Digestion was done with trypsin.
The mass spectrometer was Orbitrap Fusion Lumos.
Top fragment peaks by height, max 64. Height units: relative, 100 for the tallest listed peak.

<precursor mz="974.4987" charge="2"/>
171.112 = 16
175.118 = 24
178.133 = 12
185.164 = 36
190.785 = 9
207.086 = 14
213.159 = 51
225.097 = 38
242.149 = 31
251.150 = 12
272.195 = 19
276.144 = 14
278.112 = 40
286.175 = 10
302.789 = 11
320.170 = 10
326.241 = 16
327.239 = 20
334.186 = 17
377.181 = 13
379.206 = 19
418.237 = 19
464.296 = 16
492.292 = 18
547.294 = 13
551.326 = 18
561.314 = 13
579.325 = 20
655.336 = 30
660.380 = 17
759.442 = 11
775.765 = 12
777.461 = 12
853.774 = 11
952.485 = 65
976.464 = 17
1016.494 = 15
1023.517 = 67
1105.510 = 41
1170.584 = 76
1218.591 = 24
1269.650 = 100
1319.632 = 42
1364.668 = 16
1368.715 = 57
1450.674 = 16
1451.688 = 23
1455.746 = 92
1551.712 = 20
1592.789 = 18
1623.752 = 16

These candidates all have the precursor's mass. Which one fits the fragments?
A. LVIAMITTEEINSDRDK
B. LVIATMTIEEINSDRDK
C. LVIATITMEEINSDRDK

B, namely LVIATMTIEEINSDRDK. Matched b and y ions per candidate: 6 for A, 9 for B and 7 for C.

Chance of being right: 99%
Peak identities: [(185.164, "a_2"), (213.159, "b_2"), (286.175, "int(IAT)"), (326.241, "b_3"), (418.237, "y_3"), (976.464, "y_8"), (1105.510, "y_9"), (1218.591, "y_10"), (1319.632, "y_11"), (1450.674, "y_12"), (1451.688, "y_12 isotope"), (1551.712, "y_13")]
Another precursor seems to contribute: IGAIHSVVFAGFSASAVSAR [z=2] - b_2 171.112, y_1 175.118, b_3 242.149, b_5 492.292, b_8 777.461, y_11 1023.517, y_12 1170.584, y_13 1269.650, y_14 1368.715, y_15 1455.746